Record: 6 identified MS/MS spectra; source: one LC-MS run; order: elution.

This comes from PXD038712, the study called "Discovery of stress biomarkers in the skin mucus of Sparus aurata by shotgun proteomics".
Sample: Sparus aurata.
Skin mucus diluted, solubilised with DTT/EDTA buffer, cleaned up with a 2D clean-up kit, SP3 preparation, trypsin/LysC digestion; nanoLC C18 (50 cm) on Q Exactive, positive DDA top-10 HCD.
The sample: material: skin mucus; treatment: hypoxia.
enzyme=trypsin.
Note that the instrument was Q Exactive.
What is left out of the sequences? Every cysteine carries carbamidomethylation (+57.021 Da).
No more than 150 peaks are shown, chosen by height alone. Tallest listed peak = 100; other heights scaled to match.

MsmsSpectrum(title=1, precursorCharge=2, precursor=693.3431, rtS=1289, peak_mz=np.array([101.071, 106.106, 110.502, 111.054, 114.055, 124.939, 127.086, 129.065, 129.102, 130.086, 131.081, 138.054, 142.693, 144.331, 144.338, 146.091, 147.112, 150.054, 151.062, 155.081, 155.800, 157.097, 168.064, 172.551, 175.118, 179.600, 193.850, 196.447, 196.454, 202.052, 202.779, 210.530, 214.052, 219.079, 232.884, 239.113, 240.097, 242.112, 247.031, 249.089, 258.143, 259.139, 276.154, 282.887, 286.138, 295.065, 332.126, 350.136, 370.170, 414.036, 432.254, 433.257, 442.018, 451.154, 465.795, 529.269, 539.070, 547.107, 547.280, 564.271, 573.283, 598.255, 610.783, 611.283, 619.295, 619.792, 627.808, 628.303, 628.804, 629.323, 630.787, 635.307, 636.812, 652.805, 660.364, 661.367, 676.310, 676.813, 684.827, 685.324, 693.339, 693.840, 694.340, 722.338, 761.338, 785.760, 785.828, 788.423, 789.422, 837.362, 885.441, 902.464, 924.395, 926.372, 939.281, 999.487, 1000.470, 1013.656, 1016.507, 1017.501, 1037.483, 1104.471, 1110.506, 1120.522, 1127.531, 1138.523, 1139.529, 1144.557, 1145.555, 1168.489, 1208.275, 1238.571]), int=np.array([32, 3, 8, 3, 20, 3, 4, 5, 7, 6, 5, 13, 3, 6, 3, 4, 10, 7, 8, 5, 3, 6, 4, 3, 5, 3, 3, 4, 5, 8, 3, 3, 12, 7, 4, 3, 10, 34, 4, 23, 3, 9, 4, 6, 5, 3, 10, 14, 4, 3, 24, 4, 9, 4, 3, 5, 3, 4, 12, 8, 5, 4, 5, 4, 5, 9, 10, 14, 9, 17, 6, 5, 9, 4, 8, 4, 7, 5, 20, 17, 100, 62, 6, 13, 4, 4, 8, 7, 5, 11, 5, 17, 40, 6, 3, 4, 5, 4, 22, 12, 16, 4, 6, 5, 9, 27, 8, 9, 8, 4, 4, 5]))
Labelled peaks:
147.112	y1 +K
276.154	y2 +E
432.254	y3 +R
547.280	y4 +D
660.364	y5 +L
788.423	y6 +Q
902.464	y7 +N
1016.507	y8 +N
1144.557	y9 +Q
636.812	y10++ +Q
114.055	b1 +[Acetyl]-A
242.112	b2 +Q
370.170	b3 +Q
598.255	b5 +NN
129.102	y1-H2O
130.086	y1-NH3
258.143	y2-H2O
529.269	y4-H2O
885.441	y7-NH3
999.487	y8-NH3
1127.531	y9-NH3
564.271	y9-NH3++
627.808	y10-H2O++
628.303	y10-NH3++
684.827	prec-NH3++
693.339	prec++
101.071	immonium Q
433.257	y3 iso1
628.804	y10-NH3++ iso1
661.367	y5 iso1
685.324	prec-NH3++ iso1
693.840	prec++ iso1
694.340	prec++ iso2
789.422	y6 iso1
1145.555	y9 iso1
Putative peptide: [Acetyl]-AQQNNQLDREK
Probability: 0.99
Further peaks fit a co-eluting peptide: TM[Oxidation]TLSDSTNTGSR [z=2] - y1 175.118, b2 249.089, b3 350.136, y6 635.307, y7 722.338, y8 837.362, y9 924.395, y10 1037.483, y11 1138.523

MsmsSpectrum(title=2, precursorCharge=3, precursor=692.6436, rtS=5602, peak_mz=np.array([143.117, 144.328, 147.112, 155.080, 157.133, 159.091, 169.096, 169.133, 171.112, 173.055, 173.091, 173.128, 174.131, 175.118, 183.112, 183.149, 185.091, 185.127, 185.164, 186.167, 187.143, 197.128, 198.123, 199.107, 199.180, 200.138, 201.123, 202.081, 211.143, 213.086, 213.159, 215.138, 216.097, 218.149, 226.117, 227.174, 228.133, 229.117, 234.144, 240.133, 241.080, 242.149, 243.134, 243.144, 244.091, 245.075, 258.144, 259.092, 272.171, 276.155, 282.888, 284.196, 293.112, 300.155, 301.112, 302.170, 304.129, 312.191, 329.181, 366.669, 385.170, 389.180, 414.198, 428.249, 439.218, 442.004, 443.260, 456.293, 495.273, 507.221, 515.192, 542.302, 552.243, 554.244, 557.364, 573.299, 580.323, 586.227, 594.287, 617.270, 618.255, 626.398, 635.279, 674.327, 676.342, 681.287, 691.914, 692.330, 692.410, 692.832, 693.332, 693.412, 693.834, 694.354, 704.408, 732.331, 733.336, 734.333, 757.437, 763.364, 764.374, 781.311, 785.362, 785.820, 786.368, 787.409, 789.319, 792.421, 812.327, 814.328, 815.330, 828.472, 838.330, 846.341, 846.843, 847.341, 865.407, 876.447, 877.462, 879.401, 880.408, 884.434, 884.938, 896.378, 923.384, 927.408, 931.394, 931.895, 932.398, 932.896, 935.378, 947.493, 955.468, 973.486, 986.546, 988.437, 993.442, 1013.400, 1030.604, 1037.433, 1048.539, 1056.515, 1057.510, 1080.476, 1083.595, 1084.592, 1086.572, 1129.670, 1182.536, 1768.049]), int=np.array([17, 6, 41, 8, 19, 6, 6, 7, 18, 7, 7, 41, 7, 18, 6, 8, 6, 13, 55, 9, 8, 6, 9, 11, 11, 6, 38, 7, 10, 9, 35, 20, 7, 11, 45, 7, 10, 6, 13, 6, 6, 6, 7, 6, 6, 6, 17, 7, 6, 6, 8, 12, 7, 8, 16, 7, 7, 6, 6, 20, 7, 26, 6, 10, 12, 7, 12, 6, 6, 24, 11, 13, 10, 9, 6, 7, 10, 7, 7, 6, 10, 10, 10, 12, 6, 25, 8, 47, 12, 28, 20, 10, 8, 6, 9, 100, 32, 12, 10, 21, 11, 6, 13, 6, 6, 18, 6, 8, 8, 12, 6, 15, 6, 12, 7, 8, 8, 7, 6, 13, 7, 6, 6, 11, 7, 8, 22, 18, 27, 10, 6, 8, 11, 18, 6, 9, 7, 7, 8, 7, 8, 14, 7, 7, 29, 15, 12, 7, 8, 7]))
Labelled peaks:
147.112	y1 +K
218.149	y2 +A
507.221	y4 +CE
635.279	y5 +Q
732.331	y6 +P
366.669	y6++
879.401	y7 +F
993.442	y8 +N
1080.476	y9 +S
185.127	b2 +IA
573.299	b5 +PQY
865.407	b7 +YE
200.138	y2-H2O
201.123	y2-NH3
329.181	y3-H2O
617.270	y5-H2O
618.255	y5-NH3
157.133	a2
389.180	PQY internal
515.192	PQCE internal
552.243	PQYY internal
586.227	PQCEA internal
681.287	PQYYE internal
812.327	PQYYEM internal
733.336	y6 iso1
734.333	y6 iso2
880.408	y7 iso1
Putative peptide: IAPQYYEMSNFPQCEAK
Probability: 0.99

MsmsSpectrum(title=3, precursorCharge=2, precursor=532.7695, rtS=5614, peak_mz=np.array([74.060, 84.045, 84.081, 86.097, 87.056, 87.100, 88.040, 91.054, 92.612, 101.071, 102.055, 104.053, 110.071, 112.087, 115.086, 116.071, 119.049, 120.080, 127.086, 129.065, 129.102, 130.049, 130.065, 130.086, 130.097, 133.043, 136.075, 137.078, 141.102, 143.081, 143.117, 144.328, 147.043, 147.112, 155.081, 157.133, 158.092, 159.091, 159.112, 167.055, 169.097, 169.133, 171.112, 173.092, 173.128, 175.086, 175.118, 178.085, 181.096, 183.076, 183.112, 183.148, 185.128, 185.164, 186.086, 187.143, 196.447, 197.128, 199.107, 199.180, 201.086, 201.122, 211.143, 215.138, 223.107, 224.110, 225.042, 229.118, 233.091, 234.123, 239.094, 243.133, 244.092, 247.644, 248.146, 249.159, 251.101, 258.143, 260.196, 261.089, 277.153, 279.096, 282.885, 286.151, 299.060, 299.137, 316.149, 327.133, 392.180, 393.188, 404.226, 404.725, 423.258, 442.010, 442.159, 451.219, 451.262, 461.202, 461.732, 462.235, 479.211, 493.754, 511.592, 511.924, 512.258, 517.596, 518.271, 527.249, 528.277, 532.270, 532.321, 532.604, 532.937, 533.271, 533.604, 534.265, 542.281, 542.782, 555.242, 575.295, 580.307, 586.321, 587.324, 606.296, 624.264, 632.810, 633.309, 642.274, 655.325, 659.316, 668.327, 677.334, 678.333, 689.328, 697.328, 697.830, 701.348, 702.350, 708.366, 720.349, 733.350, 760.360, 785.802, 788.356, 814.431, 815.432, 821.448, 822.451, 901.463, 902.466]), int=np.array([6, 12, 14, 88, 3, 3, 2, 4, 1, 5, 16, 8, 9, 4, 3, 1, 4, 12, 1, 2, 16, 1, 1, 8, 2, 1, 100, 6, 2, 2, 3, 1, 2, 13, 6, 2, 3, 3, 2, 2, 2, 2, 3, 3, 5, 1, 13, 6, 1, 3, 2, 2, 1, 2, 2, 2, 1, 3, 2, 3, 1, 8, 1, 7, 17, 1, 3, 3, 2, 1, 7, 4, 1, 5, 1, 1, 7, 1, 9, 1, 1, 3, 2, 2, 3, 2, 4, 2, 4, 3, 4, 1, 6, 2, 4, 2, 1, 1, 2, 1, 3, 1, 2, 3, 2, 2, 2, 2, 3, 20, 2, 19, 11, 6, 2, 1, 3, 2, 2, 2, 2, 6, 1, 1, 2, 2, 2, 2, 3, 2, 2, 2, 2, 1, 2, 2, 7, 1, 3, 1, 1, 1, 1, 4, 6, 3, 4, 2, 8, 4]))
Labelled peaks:
147.112	y1 +K
260.196	y2 +L
423.258	y3 +Y
586.321	y4 +Y
701.348	y5 +D
814.431	y6 +L
901.463	y7 +S
251.101	b2 +YS
479.211	b4 +LD
642.274	b5 +Y
129.102	y1-H2O
130.086	y1-NH3
233.091	b2-H2O
461.202	b4-H2O
624.264	b5-H2O
223.107	a2
451.219	a4
173.128	SL-CO internal
183.112	SL-H2O internal
201.122	SL internal
229.118	LD internal
249.159	YL-CO internal
277.153	YL internal
279.096	DY internal
299.137	YY-CO internal
316.149	SLD internal
327.133	YY internal
392.180	LDY internal
442.159	DYY internal
555.242	LDYY internal
84.081	immonium K-NH3
86.097	immonium L/I
88.040	immonium D
136.075	immonium Y
87.100	immonium L/I iso1
137.078	immonium Y iso1
224.110	a2 iso1
587.324	y4 iso1
702.350	y5 iso1
815.432	y6 iso1
902.466	y7 iso1
Putative peptide: YSLDYYLK
Probability: 0.99

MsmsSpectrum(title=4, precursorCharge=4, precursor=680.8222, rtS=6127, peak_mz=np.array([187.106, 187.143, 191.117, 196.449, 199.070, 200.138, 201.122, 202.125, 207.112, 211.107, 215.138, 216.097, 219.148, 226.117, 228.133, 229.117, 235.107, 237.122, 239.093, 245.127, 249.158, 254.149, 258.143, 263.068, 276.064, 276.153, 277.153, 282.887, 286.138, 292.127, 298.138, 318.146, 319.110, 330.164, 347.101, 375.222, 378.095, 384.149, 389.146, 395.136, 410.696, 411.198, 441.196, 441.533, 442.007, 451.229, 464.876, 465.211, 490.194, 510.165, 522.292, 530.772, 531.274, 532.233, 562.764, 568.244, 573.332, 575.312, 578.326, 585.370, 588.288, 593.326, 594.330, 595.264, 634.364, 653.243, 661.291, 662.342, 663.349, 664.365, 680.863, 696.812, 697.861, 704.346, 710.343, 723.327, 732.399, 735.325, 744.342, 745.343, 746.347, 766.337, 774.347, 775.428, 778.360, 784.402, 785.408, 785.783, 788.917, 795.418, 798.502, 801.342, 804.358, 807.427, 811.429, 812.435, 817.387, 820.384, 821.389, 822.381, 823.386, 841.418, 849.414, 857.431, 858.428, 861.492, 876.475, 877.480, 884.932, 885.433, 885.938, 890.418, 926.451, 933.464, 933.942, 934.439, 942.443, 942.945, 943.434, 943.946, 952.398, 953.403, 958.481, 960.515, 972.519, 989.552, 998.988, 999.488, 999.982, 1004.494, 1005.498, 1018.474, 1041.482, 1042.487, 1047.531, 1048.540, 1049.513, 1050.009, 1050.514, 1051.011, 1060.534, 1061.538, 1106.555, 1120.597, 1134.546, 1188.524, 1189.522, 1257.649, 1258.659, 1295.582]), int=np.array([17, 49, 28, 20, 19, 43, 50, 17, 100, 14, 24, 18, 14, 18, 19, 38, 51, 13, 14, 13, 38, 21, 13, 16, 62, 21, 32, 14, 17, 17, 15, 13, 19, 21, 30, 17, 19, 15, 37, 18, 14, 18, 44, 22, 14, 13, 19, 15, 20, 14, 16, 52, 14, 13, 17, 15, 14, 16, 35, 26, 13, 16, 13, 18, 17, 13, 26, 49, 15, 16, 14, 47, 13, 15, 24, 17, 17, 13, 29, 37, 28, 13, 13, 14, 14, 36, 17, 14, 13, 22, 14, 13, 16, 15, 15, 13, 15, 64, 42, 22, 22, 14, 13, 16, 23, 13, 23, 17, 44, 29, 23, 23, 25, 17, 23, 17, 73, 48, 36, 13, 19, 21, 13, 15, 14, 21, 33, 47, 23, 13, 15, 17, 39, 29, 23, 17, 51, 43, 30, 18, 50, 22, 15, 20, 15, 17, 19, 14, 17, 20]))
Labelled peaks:
575.312	y5
662.342	y6 +S
775.428	y7 +L
876.475	y8 +T
989.552	y9 +L
1120.597	y10 +M
1257.649	y11 +H
697.861	y12++ +H
841.418	y15++ +DTA
884.932	y16++ +S
942.443	y17++ +D
998.988	y18++ +L
1049.513	y19++ +T
235.107	b2 +YA
395.136	b3 +C
510.165	b4 +D
952.398	b8
207.112	a2
330.164	DLT internal
347.101	ACD internal
389.146	CDL internal
490.194	CDLT internal
663.349	y6 iso1
877.480	y8 iso1
885.433	y16++ iso1
885.938	y16++ iso2
942.945	y17++ iso1
953.403	b8 iso1
999.488	y18++ iso1
999.982	y18++ iso2
1050.009	y19++ iso1
1050.514	y19++ iso2
1051.011	y19++ iso3
1258.659	y11 iso1
Putative peptide: YACDLTLDSDTAHHMLTLSEGNKK
Probability: 0.99

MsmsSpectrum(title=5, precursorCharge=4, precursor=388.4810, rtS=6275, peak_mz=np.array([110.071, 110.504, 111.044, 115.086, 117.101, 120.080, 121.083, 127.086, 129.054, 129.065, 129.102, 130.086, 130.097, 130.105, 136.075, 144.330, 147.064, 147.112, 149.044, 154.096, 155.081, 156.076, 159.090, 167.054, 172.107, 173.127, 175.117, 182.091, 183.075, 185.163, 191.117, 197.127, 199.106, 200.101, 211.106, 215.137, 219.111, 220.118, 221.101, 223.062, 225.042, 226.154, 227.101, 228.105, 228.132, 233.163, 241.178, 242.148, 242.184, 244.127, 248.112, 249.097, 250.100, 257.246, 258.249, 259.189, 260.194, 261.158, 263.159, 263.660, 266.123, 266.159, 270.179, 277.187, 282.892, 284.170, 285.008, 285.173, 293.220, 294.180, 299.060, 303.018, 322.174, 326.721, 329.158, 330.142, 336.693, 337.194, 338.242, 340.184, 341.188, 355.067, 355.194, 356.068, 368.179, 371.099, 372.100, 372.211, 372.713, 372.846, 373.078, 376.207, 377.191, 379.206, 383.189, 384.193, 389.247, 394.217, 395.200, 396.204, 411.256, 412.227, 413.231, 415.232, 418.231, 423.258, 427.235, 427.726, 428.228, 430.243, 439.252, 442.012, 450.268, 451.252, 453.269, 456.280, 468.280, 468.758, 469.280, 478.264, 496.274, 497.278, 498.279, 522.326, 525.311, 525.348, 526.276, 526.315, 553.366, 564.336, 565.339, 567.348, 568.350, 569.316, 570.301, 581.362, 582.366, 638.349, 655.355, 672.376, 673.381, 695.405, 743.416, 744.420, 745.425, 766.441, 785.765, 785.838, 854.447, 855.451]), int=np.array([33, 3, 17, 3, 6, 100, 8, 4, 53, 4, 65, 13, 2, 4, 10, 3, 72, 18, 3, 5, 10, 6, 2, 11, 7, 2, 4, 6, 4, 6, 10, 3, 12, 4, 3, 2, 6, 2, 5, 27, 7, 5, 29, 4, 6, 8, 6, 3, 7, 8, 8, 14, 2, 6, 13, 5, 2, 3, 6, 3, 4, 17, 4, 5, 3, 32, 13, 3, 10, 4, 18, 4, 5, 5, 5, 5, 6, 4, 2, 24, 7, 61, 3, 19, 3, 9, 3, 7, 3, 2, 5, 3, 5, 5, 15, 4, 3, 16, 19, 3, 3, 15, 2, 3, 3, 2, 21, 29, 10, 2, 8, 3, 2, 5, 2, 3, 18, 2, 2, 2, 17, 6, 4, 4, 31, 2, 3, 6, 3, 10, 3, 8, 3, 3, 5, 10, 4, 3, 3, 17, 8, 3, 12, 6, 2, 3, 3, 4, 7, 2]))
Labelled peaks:
147.112	y1 +K
284.170	y2 +H
412.227	y3 +Q
525.311	y4 +I
263.159	y4++
672.376	y5 +F
336.693	y5++
743.416	y6 +A
372.211	y6++
242.184	b2 +LK
468.280	b4 +PE
581.362	b5 +L
129.102	y1-H2O
130.086	y1-NH3
266.159	y2-H2O
394.217	y3-H2O
395.200	y3-NH3
854.447	y7-NH3
427.726	y7-NH3++
450.268	b4-H2O
451.252	b4-NH3
564.336	b5-NH3
553.366	a5
322.174	PEL-H2O internal
340.184	PEL internal
355.194	KPE internal
379.206	IQH internal
439.252	PELV internal
526.276	FIQH internal
638.349	PELVQA internal
110.071	immonium H
120.080	immonium F
121.083	immonium F iso1
130.105	y1-H2O iso1
263.660	y4++ iso1
285.173	y2 iso1
337.194	y5++ iso1
341.188	PEL internal iso1
372.713	y6++ iso1
396.204	y3-NH3 iso1
413.231	y3 iso1
428.228	y7-NH3++ iso1
469.280	b4 iso1
526.315	y4 iso1
565.339	b5-NH3 iso1
582.366	b5 iso1
673.381	y5 iso1
744.420	y6 iso1
745.425	y6 iso2
855.451	y7-NH3 iso1
Putative peptide: LKPELVQAFIQHK
Probability: 0.99

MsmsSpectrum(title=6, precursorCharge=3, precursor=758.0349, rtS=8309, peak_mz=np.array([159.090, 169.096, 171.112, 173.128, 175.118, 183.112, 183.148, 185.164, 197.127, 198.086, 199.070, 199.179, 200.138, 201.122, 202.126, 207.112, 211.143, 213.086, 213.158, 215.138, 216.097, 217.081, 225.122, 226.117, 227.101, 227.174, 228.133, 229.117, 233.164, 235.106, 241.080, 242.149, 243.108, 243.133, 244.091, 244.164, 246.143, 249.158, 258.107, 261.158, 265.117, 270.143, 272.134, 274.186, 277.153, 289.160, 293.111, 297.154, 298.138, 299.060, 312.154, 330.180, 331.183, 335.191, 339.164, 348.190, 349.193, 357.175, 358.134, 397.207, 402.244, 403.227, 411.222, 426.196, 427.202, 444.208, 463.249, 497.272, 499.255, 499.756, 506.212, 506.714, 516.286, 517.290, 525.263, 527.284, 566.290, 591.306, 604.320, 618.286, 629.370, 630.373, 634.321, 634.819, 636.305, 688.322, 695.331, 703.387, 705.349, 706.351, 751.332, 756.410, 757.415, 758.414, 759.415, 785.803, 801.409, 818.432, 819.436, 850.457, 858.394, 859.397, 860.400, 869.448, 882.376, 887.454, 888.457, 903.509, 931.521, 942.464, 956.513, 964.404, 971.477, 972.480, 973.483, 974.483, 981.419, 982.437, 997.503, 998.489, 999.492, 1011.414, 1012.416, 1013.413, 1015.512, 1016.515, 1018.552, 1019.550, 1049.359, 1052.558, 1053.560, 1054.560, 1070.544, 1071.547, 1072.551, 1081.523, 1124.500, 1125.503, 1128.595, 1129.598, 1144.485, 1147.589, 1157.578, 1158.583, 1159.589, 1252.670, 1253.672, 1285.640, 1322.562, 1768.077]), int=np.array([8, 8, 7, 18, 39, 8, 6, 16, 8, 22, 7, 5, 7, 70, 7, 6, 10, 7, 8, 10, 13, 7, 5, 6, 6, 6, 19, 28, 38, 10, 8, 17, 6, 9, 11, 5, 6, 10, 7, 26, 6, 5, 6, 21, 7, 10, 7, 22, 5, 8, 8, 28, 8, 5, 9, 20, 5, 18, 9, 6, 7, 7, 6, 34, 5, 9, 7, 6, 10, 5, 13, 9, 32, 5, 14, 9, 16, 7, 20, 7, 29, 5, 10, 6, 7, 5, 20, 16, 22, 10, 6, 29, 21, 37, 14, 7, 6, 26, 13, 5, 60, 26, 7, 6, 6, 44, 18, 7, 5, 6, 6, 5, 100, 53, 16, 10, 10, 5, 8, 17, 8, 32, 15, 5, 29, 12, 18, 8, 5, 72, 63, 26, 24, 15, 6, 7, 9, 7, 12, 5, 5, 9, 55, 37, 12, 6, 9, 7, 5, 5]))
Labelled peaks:
175.118	y1 +R
289.160	y2 +N
402.244	y3 +I
516.286	y4 +N
629.370	y5 +I
887.454	y7 +EE
1015.512	y8 +Q
1128.595	y9 +L
261.158	b2 +FI
618.286	b5 +NDQ
981.419	b8 +YEA
1144.485	b9 +Y
272.134	y2-NH3
499.255	y4-NH3
869.448	y7-H2O
997.503	y8-H2O
998.489	y8-NH3
964.404	b8-NH3
233.164	a2
348.190	AYL internal
358.134	NDQ internal
349.193	AYL internal iso1
517.290	y4 iso1
630.373	y5 iso1
888.457	y7 iso1
999.492	y8-NH3 iso1
1016.515	y8 iso1
1129.598	y9 iso1
Putative peptide: FINDQYEAYLQEEININR
Probability: 0.99
Further peaks fit a co-eluting peptide: DLQSVLYEYEVR [z=2] - b2 229.117, y2 274.186, b3 357.175, y3 403.227, b4 444.208, y4 566.290, y5 695.331, y6 858.394, y7 971.477, y8 1070.544, y9 1157.578, y10 1285.640